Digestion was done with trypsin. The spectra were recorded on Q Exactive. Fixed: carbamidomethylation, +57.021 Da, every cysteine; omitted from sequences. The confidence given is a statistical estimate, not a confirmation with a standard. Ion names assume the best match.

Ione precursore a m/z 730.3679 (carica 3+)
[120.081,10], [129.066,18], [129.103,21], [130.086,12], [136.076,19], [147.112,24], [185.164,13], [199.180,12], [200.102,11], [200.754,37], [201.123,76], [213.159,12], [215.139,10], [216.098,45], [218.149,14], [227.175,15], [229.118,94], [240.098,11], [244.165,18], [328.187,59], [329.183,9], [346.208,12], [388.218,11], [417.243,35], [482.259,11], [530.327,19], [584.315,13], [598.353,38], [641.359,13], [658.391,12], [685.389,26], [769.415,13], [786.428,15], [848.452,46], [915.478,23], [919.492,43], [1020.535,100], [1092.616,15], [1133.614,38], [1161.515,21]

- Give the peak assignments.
  129.103 [y1-H2O]; 130.086 [y1-NH3]; 147.112 [y1]; 201.123 [y2-NH3]; 216.098 [b2]; 218.149 [y2]; 329.183 [y3-NH3]; 346.208 [y3]; 417.243 [y4]; 530.327 [y5]; 641.359 [y6-NH3]; 658.391 [y6]; 769.415 [y7-NH3]; 848.452 [y15-H2O++]; 915.478 [y8]; 1161.515 [b10]

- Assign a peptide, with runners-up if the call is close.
  1. TNMEDDRVSLLEQQLAQAK: high
Probably co-isolated: DIVITAYSPLGSPK [z=2] - 229.118 [b2]; 244.165 [y2]; 328.187 [b3]; 388.218 [y4]; 598.353 [y6]; 685.389 [y7]; 1020.535 [y10]; 1133.614 [y11]